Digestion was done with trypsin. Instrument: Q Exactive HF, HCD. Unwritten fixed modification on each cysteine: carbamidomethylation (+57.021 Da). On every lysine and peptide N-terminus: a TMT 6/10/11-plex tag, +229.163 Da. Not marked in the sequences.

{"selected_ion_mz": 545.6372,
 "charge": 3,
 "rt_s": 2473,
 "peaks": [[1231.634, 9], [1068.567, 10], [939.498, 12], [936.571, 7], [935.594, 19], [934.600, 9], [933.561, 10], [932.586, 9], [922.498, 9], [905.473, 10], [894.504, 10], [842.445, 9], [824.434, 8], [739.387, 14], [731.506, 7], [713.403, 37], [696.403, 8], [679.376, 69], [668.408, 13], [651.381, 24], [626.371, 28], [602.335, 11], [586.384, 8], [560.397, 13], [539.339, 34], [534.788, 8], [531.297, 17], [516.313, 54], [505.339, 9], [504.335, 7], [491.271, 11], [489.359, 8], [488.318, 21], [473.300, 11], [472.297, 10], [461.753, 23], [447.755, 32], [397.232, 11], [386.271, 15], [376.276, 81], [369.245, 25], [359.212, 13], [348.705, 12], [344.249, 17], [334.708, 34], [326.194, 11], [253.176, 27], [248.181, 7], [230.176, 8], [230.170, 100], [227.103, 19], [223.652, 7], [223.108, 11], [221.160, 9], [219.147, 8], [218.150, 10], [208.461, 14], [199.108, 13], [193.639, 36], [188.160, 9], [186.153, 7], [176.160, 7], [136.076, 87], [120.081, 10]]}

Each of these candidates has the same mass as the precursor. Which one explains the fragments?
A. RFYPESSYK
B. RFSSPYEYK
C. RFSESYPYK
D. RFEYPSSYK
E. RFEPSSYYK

Pick A, RFYPESSYK. The b and y ion matches total 13 for A, 4 for B, 4 for C, 8 for D and 4 for E.

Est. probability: 99%
Matched peaks:
376.276 → y1
539.339 → y2
626.371 → y3
713.403 → y4
842.445 → y5
939.498 → y6
386.271 → b1
193.639 → b1(2+)
696.403 → b3
348.705 → b3(2+)
397.232 → b4(2+)
922.498 → b5
461.753 → b5(2+)
824.434 → y5-H2O
516.313 → b2-NH3
679.376 → b3-NH3
905.473 → b5-NH3
505.339 → a2
668.408 → a3
894.504 → a5
199.108 → internal PE-CO
227.103 → internal PE
120.081 → Imm-F
136.076 → Imm-Y
230.170 → whole tag